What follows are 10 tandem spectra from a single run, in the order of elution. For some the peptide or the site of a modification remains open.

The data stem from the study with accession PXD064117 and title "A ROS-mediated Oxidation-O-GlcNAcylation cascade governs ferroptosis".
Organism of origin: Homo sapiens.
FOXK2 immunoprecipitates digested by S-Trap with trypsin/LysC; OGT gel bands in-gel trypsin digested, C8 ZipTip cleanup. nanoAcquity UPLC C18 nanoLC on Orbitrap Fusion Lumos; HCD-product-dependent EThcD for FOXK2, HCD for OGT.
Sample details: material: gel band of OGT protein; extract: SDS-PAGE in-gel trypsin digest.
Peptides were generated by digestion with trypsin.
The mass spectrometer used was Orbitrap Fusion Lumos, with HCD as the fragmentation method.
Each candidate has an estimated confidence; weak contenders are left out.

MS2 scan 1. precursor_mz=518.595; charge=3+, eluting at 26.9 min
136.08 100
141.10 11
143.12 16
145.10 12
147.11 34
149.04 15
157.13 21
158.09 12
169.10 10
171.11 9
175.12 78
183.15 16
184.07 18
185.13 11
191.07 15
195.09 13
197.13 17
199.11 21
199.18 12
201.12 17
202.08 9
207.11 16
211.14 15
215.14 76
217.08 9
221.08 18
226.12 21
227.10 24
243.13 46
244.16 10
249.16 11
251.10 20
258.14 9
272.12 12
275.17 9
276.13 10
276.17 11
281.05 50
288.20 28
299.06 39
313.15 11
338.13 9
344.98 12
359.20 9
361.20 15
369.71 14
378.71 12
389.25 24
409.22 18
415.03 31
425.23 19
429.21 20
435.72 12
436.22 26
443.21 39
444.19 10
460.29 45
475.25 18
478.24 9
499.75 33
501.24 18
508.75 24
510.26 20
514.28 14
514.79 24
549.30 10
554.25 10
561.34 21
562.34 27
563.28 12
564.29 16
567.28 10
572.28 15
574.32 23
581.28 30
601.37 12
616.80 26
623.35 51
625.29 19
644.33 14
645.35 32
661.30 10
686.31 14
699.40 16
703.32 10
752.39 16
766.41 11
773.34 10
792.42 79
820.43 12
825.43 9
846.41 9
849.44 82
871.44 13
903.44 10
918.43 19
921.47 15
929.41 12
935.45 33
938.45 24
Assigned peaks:
175.12 y1
276.17 y2
389.25 y3
460.29 y4
623.35 y5
752.39 y6
849.44 y7
425.23 y7²⁺
243.13 b4²⁺
572.28 b5
703.32 b6
929.41 b8
158.09 y1-NH3
313.15 int(PQS)
444.19 int(MPQS)
136.08 imm Y
Likeliest peptide: KMPQSMPEYALTR at M+2 [confident]
Formula: C67H110N18O20S2

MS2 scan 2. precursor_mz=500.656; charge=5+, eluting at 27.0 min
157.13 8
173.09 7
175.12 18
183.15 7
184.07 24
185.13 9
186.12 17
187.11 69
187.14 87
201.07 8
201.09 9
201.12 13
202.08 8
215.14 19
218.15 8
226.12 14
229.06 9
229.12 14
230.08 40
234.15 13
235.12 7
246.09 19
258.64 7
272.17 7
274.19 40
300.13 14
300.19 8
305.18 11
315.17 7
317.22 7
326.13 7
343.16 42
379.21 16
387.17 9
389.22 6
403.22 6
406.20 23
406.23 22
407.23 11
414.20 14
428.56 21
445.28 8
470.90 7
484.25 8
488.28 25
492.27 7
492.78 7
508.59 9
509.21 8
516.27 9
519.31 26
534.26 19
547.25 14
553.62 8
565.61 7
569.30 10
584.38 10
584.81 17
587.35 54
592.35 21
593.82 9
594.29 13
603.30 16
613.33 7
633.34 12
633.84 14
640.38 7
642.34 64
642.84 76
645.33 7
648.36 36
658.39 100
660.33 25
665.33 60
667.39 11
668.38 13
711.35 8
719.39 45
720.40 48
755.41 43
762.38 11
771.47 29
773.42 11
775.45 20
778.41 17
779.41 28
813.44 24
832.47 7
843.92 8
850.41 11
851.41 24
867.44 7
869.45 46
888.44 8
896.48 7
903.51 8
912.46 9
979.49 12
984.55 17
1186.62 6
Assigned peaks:
175.12 y1
379.21 y3
516.27 y4
258.64 y4²⁺
603.30 y5
813.44 y7
407.23 y7²⁺
565.61 y14³⁺
569.30 b5
668.38 b6
403.22 b7²⁺
470.90 b12³⁺
762.38 b13²⁺
508.59 b13³⁺
843.92 b14²⁺
640.38 a6
Likeliest peptide: N[Deamidated]RLPSVHPHHSM[Oxidation]LYPLSHGFR [leaning]

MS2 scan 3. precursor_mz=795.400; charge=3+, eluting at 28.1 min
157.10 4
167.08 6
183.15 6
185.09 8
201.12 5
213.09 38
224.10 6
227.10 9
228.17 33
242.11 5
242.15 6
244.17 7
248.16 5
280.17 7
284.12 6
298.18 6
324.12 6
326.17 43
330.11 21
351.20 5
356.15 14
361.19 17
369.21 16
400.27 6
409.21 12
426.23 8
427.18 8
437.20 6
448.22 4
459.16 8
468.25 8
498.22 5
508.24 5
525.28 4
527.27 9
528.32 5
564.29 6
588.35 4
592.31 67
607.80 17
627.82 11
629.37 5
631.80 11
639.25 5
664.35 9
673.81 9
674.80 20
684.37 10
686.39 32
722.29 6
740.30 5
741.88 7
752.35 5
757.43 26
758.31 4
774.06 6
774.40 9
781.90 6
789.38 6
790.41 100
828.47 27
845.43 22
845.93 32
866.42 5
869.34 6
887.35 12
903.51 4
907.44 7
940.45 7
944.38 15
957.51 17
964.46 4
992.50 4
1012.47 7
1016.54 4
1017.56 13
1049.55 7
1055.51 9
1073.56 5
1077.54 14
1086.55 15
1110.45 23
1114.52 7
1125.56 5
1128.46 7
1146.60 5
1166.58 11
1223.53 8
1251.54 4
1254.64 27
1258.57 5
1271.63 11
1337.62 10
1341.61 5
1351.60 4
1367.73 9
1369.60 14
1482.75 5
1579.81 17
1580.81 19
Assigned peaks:
248.16 y2
468.25 y4
664.35 b6
907.44 b8
964.46 b9
1077.54 b10
607.80 b11²⁺
992.50 y9-CH4SO
774.40 b7-H2O
1049.55 a10
789.38 precursor-NH3³⁺
Likeliest peptide: AADRIHQDGIHILVNM[Oxidation]N[Deamidated]GYTK at M+1 [tentative] or AADRIHQDGIHILVN[Deamidated]M[Oxidation]NGYTK at M+1 [doubtful]

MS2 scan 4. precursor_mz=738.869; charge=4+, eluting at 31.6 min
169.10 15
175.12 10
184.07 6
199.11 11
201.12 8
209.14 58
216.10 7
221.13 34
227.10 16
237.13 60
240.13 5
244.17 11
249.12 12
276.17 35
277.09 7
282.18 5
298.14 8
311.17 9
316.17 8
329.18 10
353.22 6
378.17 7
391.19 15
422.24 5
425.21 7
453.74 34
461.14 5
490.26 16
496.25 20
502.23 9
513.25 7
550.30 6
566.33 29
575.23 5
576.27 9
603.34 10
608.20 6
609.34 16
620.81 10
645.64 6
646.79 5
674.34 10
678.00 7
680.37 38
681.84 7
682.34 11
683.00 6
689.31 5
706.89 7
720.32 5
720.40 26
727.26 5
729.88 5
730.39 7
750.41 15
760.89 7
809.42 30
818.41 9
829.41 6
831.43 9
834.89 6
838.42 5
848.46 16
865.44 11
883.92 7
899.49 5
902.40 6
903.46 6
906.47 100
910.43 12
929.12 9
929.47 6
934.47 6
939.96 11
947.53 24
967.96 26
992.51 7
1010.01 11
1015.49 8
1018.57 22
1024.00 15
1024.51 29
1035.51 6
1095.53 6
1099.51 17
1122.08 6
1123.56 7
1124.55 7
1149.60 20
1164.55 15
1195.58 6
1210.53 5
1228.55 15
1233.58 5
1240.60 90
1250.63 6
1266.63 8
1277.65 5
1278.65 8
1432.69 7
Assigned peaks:
175.12 y1
425.21 y3
496.25 y4
609.34 y5
680.37 y6
809.42 y7
906.47 y8
453.74 y8²⁺
1277.65 y12
760.89 y14²⁺
829.41 y15²⁺
929.47 y17²⁺
1122.08 y21²⁺
169.10 b2
316.17 b3
502.23 b5
1095.53 b11
1432.69 b14
838.42 b16²⁺
910.43 b18²⁺
1024.00 b20²⁺
683.00 b20³⁺
1164.55 b12-H2O
1015.49 b20-NH3²⁺
298.14 int(PEA)
1024.51 b20²⁺ isotope
Likeliest peptide: PAFADAHSNLASIHKDSGNIPEAIASYR [confident]
Formula: C129H198N38O42

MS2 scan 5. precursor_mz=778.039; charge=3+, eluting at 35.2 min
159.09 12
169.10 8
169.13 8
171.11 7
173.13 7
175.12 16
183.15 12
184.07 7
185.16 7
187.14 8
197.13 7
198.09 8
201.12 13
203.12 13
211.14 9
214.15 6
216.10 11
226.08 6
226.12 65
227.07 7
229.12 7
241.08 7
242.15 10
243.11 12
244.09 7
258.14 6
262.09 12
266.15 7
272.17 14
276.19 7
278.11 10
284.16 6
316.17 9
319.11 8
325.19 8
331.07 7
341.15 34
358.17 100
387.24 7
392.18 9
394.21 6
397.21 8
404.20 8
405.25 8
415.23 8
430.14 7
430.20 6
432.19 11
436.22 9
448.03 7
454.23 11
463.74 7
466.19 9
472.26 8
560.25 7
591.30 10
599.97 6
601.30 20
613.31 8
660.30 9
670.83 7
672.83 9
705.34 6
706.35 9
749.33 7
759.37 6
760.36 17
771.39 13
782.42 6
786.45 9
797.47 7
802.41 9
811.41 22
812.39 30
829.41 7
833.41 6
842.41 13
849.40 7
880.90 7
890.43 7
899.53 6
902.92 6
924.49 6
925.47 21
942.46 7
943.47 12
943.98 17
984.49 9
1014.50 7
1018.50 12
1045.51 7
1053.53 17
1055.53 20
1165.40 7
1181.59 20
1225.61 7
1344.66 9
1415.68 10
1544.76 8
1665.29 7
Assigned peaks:
358.17 y3
316.17 b3
415.23 b4
472.26 b5
601.30 b6
812.39 b8
925.47 b9
1053.53 b10
1181.59 b11
1344.66 b12
243.11 y2-H2O
244.09 y2-NH3
341.15 y3-NH3
454.23 y4-NH3
387.24 a4
319.11 int(NM[Oxidation]G)
325.19 int(PNI)
432.19 int(NM[Oxidation]GL)
Likeliest peptide: FPAVGEPNIQQYAQNM[Oxidation]GLPQN [confident]
Formula: C102H154N28O33S

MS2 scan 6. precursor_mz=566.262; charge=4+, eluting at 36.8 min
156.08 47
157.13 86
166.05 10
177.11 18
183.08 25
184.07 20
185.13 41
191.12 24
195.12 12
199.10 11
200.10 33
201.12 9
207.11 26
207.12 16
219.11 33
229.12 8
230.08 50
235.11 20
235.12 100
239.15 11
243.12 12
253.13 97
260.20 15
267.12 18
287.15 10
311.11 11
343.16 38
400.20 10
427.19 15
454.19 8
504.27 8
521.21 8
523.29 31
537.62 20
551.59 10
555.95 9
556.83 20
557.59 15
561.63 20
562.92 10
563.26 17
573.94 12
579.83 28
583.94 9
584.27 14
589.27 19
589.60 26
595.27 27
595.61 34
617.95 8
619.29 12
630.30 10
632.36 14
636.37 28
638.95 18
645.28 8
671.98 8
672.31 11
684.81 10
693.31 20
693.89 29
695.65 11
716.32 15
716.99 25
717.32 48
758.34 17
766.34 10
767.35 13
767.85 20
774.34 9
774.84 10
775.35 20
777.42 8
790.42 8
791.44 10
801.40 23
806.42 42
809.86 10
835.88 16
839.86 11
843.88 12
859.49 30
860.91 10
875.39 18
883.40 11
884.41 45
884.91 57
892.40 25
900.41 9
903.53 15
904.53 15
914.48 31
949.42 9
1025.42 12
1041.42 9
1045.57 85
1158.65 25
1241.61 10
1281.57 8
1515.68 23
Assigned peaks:
156.08 y1
253.13 y2
400.20 y3
645.28 y5
716.32 y6
427.19 y7²⁺
1025.42 y9
767.35 y13²⁺
835.88 y14²⁺
557.59 y14³⁺
884.41 y15²⁺
638.95 y16³⁺
693.31 y17³⁺
716.99 y18³⁺
185.13 b2
235.12 y2-H2O
1515.68 y13-H2O
758.34 y13-H2O²⁺
949.42 y16-NH3²⁺
157.13 a2
630.30 int(PHTFF)
717.32 y18³⁺ isotope
767.85 y13²⁺ isotope
884.91 y15²⁺ isotope
Likeliest peptide: LAYM[Oxidation]PHTFFIGDHANMFPH [fairly confident]
Formula: C106H144N26O26S2

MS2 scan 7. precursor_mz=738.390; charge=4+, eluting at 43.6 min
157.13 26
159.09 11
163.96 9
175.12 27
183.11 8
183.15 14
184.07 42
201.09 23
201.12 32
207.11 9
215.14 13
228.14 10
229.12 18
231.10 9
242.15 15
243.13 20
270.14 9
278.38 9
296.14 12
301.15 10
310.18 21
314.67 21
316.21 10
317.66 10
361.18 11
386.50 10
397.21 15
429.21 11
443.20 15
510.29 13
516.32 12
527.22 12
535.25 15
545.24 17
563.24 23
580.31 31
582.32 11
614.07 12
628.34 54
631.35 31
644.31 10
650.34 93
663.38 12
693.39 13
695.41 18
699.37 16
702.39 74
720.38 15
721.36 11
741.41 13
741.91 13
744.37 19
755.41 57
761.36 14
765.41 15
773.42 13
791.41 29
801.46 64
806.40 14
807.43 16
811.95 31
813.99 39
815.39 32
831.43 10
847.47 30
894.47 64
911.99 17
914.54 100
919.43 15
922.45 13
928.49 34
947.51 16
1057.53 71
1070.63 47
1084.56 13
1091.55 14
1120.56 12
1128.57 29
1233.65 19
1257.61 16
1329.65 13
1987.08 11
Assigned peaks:
310.18 y2
580.31 y5
693.39 y6
807.43 y7
894.47 y8
1057.53 y9
1128.57 y10
1257.61 y11
721.36 y13²⁺
296.14 b3
443.20 b4
744.37 b7
815.39 b8
928.49 b9
650.34 b12²⁺
755.41 b14²⁺
811.95 b15²⁺
847.47 b16²⁺
911.99 b17²⁺
947.51 b18²⁺
1120.56 b21-H2O²⁺
Likeliest peptide: SAHFSTLAIKQN[Deamidated]PLLAEAYSNLGNVYK [leaning] or SAHFSTLAIKQ[Deamidated]NPLLAEAYSNLGNVYK [doubtful]

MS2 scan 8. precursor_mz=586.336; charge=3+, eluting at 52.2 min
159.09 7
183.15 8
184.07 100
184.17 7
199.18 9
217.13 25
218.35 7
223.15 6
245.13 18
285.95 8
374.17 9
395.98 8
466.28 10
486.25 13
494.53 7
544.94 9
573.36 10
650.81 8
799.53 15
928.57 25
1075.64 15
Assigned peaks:
799.53 y7
928.57 y8
Likeliest peptide: EARPSRMEVVSILLR at M+1 [tentative]

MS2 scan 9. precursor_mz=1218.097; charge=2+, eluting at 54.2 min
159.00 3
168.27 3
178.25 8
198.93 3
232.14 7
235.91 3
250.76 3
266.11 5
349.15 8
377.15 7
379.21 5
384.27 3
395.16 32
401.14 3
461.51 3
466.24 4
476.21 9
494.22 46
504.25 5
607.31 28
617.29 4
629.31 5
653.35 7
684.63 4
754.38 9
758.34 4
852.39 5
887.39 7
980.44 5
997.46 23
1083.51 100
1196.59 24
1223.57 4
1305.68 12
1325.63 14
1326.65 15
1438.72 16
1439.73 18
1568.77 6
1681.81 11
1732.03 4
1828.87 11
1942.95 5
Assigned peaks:
232.14 y2
379.21 y3
466.24 y4
629.31 y5
758.34 y6
887.39 y7
1083.51 y9
1196.59 y10
1325.63 y11
1438.72 y12
1681.81 y14
1828.87 y15
395.16 b4
494.22 b5
607.31 b6
754.38 b7
997.46 b9
377.15 b4-H2O
476.21 b5-H2O
980.44 b9-NH3
504.25 int(LFNE)
1326.65 y11 isotope
1439.73 y12 isotope
Likeliest peptide: SGVEVLFNELEIPVEEYSFGR and a sodium ion in place of a proton (+21.982 Da), position not fixed by the fragments [fairly confident]

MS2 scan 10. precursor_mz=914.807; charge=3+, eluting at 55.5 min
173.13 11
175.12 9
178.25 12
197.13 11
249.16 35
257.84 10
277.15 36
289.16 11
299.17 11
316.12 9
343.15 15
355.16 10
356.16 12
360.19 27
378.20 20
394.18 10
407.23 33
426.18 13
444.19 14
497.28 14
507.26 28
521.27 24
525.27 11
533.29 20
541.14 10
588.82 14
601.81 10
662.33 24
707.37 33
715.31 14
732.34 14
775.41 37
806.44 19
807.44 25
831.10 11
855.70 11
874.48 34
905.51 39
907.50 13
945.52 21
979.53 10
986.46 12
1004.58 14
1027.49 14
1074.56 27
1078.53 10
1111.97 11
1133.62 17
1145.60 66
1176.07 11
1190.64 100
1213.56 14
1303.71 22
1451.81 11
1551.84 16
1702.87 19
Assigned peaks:
175.12 y1
289.16 y2
533.29 y4
662.33 y5
775.41 y6
874.48 y7
945.52 y8
1074.56 y9
1145.60 y10
732.34 b7
356.16 b4-H2O
715.31 b7-NH3
299.17 int(ALN)
343.15 int(NMP)
444.19 int(PMNT)
Likeliest peptide: SNTALNMPVIPMNTIAEAVIEMINR [fairly confident]
Formula: C117H200N32O37S3